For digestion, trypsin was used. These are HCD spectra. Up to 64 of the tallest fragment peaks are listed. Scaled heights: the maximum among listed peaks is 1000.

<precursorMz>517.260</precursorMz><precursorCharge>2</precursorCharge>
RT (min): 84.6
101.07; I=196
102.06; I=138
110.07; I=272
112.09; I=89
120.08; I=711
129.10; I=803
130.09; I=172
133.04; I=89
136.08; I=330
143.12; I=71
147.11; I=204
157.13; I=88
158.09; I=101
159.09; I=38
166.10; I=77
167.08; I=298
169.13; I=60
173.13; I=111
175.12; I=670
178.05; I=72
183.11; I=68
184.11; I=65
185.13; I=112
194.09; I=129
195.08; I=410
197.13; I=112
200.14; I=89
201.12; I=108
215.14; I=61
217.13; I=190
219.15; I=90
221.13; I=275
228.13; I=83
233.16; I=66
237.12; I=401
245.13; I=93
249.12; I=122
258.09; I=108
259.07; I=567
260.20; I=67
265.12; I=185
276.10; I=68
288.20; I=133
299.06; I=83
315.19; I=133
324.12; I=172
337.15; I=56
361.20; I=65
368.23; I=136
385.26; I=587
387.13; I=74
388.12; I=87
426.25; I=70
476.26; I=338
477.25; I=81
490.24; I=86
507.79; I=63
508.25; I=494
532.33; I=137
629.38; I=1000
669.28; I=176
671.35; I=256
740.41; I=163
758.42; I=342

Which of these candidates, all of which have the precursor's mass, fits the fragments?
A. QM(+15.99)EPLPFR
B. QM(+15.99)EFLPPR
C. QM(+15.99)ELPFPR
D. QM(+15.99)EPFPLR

Option D. Count of matched b and y ions: 6 for A, 5 for B, 5 for C and 8 for D.

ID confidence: firm
Marked peaks:
ion	m/z
a1	101.07
imm. E	102.06
imm. R-NH3	112.09
imm. F	120.08
y1-NH3	158.09
y1	175.12
internal-PF-CO	217.13
internal-PF	245.13
b2-H2O	258.09
b2-NH3	259.07
b2	276.10
y2	288.20
y5 2+	315.19
y3-NH3	368.23
y3	385.26
b3-H2O	387.13
b3-NH3	388.12
precursor-H2O 2+	508.25
y4	532.33
y5	629.38
y6-H2O	740.41
y6	758.42